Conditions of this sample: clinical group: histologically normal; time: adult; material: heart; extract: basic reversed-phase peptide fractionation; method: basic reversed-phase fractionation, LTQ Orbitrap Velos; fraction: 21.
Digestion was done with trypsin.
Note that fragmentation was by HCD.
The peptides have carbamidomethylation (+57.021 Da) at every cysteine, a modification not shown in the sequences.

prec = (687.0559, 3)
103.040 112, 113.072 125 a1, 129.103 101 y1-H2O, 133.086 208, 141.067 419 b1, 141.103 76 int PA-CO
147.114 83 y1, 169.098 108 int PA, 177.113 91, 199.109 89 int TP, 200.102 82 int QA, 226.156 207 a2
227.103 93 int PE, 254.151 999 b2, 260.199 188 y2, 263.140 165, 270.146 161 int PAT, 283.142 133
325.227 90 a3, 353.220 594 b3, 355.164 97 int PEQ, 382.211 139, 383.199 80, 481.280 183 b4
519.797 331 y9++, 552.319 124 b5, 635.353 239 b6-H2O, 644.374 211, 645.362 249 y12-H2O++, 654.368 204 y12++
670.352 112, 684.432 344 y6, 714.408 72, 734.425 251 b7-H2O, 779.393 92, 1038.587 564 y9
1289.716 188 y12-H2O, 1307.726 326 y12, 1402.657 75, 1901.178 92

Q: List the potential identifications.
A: (+43.01)-PLVQATVPATPEQPVLDLK
Match probability: 99%

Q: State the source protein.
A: Putative cytochrome b-c1 complex subunit Rieske-like protein 1 (UQCRFS1P1, P0C7P4), residues 37 to 55 (not unique: other genes encoding it, 1).